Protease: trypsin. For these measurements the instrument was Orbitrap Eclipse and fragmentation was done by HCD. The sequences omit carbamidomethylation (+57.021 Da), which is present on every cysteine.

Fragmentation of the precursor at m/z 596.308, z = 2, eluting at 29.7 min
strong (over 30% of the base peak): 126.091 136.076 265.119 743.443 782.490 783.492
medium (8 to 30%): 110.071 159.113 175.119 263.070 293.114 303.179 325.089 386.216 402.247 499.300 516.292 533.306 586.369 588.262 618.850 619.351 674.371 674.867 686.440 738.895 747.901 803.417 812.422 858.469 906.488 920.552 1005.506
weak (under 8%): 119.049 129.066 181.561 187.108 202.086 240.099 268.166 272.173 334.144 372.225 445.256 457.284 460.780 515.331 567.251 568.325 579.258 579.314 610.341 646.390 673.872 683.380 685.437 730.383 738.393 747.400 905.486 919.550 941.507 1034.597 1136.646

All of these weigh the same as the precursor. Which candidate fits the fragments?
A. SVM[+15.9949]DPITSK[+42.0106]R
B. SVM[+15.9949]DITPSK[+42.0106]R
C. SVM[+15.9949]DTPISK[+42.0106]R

It is A, SVM[+15.9949]DPITSK[+42.0106]R. Totals of matched b and y ions: 9 for A, 7 for B and 7 for C.

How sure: high
Matched peaks:
126.091  imm(K(ac)-NH3)
159.113  a2
175.119  y1
187.108  b2
334.144  b3
372.225  y6^2
533.306  y4
646.390  y5
743.443  y6
858.469  y7
941.507  y8-CH4SO
1005.506  y8